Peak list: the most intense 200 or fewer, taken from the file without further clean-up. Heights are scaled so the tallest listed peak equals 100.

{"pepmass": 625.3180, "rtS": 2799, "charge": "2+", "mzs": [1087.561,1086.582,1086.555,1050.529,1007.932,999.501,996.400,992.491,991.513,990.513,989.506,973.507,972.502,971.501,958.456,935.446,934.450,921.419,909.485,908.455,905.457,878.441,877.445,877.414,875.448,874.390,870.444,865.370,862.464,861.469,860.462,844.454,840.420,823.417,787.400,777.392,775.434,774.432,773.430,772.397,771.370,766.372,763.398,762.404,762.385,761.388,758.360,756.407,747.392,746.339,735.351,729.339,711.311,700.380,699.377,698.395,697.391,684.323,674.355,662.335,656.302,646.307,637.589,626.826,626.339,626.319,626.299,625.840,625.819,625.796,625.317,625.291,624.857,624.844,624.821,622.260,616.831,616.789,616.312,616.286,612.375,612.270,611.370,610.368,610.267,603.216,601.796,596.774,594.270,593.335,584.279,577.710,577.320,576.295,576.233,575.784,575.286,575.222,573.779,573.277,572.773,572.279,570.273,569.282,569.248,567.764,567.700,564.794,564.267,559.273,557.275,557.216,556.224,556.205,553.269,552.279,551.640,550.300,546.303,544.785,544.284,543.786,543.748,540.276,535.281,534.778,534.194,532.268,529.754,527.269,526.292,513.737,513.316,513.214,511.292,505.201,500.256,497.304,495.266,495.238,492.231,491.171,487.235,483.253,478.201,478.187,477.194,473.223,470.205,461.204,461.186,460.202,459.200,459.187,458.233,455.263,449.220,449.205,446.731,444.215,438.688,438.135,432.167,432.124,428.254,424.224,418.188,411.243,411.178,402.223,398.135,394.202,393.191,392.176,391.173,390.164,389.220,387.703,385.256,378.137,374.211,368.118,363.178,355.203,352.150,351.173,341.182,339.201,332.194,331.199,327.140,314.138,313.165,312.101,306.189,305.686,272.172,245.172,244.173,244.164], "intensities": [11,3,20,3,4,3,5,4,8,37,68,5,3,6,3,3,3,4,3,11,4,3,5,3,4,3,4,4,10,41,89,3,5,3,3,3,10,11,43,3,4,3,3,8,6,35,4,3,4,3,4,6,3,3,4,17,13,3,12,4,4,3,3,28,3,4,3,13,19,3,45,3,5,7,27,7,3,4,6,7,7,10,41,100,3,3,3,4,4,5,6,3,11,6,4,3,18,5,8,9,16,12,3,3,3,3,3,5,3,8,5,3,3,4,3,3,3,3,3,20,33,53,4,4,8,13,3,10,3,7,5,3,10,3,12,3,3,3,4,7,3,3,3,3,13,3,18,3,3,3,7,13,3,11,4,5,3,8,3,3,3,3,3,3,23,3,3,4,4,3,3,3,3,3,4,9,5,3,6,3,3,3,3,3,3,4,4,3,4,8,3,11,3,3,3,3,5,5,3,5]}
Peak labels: 272.172 y2, 385.256 y3, 513.316 y4, 610.368 y5, 305.686 y5(2+), 773.430 y6, 860.462 y7, 989.506 y8, 1086.555 y9, 543.786 y9(2+), 390.164 b3, 477.194 b4, 865.370 b7, 593.335 y5-NH3, 756.407 y6-NH3, 971.501 y8-H2O, 534.778 y9-H2O(2+), 459.187 b4-H2O, 622.260 b5-H2O, 449.205 a4, 616.312 precursor-H2O(2+), 625.317 precursor(2+), 339.201 int. PQL, 535.281 y9-H2O(2+) isotope, 544.284 y9(2+) isotope, 544.785 y9(2+) 2nd isotope, 611.370 y5 isotope, 612.375 y5 2nd isotope, 625.819 precursor(2+) isotope, 626.319 precursor(2+) 2nd isotope, 774.432 y6 isotope, 775.434 y6 2nd isotope, 861.469 y7 isotope, 972.502 y8-H2O isotope, 990.513 y8 isotope, 991.513 y8 2nd isotope, 1087.561 y9 isotope
Peptide call: YPESYPQLPR (high)
Mods: none
Formula: C58H84N14O17
Matched intensity: 48%
From protein: Protein SCAI (SCAI, Q8N9R8)
Organism: Homo sapiens
Measured neutral mass: 1248.621 Da
Order not shown by the fragments: P9-R10

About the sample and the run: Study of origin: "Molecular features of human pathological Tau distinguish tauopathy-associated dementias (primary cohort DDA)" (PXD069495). Species: Homo sapiens. Sample details: material: cerebral cortex; clinical group: Alzheimer disease; extract: sarkosyl-insoluble fraction. The protein sample was treated with trypsin for digestion. MS used: timsTOF Pro.